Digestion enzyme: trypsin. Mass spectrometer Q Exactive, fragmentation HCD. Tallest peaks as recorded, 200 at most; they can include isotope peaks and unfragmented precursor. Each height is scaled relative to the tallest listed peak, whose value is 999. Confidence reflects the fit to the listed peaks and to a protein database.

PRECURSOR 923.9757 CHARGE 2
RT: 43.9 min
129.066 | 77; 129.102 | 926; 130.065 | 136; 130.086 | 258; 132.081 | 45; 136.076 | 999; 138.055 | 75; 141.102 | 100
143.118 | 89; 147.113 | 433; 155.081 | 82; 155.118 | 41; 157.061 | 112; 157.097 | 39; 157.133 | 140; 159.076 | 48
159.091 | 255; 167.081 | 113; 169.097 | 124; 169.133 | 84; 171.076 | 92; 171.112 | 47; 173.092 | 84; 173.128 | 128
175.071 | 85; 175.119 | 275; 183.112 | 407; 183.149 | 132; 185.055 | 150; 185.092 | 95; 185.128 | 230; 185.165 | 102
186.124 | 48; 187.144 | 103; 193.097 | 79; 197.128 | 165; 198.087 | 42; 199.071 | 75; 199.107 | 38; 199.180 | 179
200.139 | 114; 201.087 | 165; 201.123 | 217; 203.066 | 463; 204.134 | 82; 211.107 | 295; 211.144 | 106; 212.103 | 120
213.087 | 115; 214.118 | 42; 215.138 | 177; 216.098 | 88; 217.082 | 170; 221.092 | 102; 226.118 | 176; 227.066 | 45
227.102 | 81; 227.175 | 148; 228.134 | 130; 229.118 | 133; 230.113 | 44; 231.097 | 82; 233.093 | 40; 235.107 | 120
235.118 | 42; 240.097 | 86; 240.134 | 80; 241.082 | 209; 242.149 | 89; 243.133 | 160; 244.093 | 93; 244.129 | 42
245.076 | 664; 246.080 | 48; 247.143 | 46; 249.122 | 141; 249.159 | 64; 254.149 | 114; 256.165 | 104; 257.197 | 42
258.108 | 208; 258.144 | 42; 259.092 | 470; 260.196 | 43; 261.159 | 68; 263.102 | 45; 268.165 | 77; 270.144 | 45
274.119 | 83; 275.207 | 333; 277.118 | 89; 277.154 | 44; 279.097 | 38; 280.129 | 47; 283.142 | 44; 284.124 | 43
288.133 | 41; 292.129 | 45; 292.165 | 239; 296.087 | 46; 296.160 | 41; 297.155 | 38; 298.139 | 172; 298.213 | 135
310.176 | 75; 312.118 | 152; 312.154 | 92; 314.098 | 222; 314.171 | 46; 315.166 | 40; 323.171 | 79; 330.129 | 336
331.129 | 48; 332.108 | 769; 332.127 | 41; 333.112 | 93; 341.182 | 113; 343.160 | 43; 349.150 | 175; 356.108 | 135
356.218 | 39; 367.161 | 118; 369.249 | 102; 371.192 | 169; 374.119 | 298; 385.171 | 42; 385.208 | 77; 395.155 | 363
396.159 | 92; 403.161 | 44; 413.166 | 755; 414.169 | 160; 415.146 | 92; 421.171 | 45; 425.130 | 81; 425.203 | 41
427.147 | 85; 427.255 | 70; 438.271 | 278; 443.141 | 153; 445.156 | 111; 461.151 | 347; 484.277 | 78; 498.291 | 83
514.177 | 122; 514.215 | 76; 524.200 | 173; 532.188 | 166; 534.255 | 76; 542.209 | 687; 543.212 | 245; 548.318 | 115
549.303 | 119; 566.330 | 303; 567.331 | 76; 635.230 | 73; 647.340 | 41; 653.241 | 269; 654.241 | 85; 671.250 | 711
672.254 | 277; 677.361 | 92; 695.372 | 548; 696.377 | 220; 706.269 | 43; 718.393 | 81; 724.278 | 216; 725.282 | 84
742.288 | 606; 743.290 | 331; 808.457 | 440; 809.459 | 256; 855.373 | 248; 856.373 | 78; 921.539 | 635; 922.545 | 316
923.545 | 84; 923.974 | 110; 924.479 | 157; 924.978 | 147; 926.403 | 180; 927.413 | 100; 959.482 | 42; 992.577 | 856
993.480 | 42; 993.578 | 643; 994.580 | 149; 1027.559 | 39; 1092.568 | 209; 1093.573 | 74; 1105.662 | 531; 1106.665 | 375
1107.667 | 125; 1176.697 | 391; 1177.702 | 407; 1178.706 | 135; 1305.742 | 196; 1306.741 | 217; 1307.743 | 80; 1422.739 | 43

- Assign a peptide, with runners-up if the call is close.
  (-17.03)-QVSDEEALALIEQYKK (confident, 99%)

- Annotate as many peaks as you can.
  y1 = 147.11, y2 = 275.21, y3 = 438.27, y4 = 566.33, y5 = 695.37, y6 = 808.46, y7 = 921.54, y8 = 992.58, y9 = 1105.66, y10 = 1176.70, y11 = 1305.74, b2 = 211.11, b3 = 298.14, b4 = 413.17, b5 = 542.21, b6 = 671.25, b7 = 742.29, b8 = 855.37, b9 = 926.40, y1-H2O = 129.10, y1-NH3 = 130.09, y2-H2O = 257.20, y4-H2O = 548.32, y4-NH3 = 549.30, y5-H2O = 677.36, b2-H2O = 193.10, b3-H2O = 280.13, b4-H2O = 395.16, b5-H2O = 524.20, b6-H2O = 653.24, b7-H2O = 724.28, a2 = 183.11, a3 = 270.14, a4 = 385.17, a5 = 514.22, precursor++ = 923.97, internal AL-CO = 157.13, internal EA-CO = 173.09, internal SD-CO = 175.07, internal SD-H2O = 185.06, internal AL = 185.13, internal LI-CO = 199.18, internal EA = 201.09, internal SD = 203.07, internal IE-CO = 215.14, internal DE-CO = 217.08, internal DE-H2O = 227.07, internal LI = 227.18, internal EQ-CO = 230.11, internal EE-CO = 231.10, internal EQ-H2O = 240.10, internal EE-H2O = 241.08, internal IE = 243.13, internal DE = 245.08, internal ALA = 256.17, internal EQ = 258.11, internal EE = 259.09, internal QY = 292.13, internal YK = 292.17, internal EAL-H2O = 296.16, internal LAL = 298.21, internal EEA-H2O = 312.12, internal SDE-H2O = 314.10, internal EAL = 314.17, internal EEA = 330.13, internal SDE = 332.11, internal DEE-H2O = 356.11, internal LIE = 356.22, internal ALAL = 369.25, internal IEQ = 371.19, internal DEE = 374.12, internal EALA = 385.21, internal EQY-H2O = 403.16, internal EQY = 421.17, internal ALIE = 427.26, internal DEEA = 445.16, internal SDEE = 461.15, internal LIEQ = 484.28, internal IEQY = 534.26, imm. Y = 136.08, internal DE isotope = 246.08, internal EEA isotope = 331.13, internal SDE isotope = 333.11, b4-H2O isotope = 396.16, b4 isotope = 414.17, b5 isotope = 543.21, y4 isotope = 567.33, b6-H2O isotope = 654.24, b6 isotope = 672.25, y5 isotope = 696.38, b7-H2O isotope = 725.28, b7 isotope = 743.29, y6 isotope = 809.46, b8 isotope = 856.37, y7 isotope = 922.55, y7 2nd isotope = 923.55, precursor++ isotope = 924.48, precursor++ 2nd isotope = 924.98, b9 isotope = 927.41, y8 isotope = 993.58, y8 2nd isotope = 994.58, y9 isotope = 1106.67, y9 2nd isotope = 1107.67, y10 isotope = 1177.70, y10 2nd isotope = 1178.71, y11 isotope = 1306.74, y11 2nd isotope = 1307.74

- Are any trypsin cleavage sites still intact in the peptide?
  Uncut after K15; total 1.

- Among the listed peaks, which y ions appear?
  y1, y2, y3, y4, y5, y6, y7, y8, y9, y10 and y11.

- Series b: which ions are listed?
  b2, b3, b4, b5, b6, b7, b8 and b9.